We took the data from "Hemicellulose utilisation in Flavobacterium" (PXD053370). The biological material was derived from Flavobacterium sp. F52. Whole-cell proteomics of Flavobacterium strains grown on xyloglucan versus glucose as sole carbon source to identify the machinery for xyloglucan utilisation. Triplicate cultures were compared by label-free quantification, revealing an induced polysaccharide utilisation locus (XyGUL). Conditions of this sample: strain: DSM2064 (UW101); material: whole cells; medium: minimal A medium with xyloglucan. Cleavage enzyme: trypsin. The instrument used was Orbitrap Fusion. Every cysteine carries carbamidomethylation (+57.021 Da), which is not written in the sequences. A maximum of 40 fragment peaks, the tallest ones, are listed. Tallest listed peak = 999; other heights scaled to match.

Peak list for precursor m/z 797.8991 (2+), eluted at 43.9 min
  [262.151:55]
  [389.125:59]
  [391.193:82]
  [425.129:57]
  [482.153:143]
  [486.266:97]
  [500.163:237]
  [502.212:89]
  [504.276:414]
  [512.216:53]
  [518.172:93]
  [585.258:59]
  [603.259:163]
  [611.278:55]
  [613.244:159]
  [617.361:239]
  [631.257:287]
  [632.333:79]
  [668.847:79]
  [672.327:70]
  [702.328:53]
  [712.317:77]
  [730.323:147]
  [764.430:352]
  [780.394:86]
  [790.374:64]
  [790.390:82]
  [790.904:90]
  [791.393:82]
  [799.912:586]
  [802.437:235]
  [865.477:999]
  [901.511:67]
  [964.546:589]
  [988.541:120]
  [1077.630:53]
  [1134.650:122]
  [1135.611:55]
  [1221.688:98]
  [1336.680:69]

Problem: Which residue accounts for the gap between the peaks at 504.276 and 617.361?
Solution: The observed gap, 113.085, agrees with the residue mass of leucine or isoleucine (L/I), 113.084.

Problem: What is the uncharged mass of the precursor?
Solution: 1593.784 Da, found by subtracting 1.00728 from the m/z and multiplying the difference by 2.

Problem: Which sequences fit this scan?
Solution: EDESGLVTFILESR, probability 0.99

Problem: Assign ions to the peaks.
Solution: 262.15 [y2]; 391.19 [y3]; 486.27 [y4-H2O]; 500.16 [b5-H2O]; 504.28 [y4]; 518.17 [b5]; 603.26 [a6]; 613.24 [b6-H2O]; 617.36 [y5]; 631.26 [b6]; 702.33 [a7]; 712.32 [b7-H2O]; 730.32 [b7]; 764.43 [y6]; 865.48 [y7]; 964.55 [y8]; 1077.63 [y9]; 1134.65 [y10]; 1221.69 [y11]

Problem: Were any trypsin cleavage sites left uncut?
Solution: There are none.

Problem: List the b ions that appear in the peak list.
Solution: b5, b6 and b7.

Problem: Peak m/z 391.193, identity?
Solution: Peak m/z 391.193 -> y3: the last 3 residues (ESR), charge 1+.

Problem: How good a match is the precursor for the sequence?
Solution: Error -3.1 ppm vs. calculated m/z 797.9016.